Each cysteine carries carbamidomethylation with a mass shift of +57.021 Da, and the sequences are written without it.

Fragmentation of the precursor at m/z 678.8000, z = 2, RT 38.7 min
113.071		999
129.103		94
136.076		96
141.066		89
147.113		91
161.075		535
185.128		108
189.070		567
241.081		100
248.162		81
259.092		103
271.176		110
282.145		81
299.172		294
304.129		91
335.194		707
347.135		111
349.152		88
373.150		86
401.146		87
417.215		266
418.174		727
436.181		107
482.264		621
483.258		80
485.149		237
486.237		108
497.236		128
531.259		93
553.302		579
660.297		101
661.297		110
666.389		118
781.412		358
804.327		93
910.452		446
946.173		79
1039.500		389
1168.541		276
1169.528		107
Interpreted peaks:
y1	147.113
y2	248.162
y3	335.194
y4	482.264
y5	553.302
y6	666.389
y7	781.412
y8	910.452
y9	1039.500
y10	1168.541
b2	189.070
y1-18	129.103
a2	161.075
internal-LA	185.128
internal-EE-18	241.081
internal-EE	259.092
Assignment: GMEEEDLAFSTK (0.99)
Modifications: none
Calculated mass: 1355.5915 Da
Intensity explained: 54%
Backbone bonds with an ion: 10 of 11
Source protein: General transcription and DNA repair factor IIH helicase/translocase subunit XPB (ERCC3, P19447)
Position in protein: 695-706
Order not shown by the fragments: G1-M2

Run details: Sample source (organism): Homo sapiens. The technique used to fragment the peptides was HCD.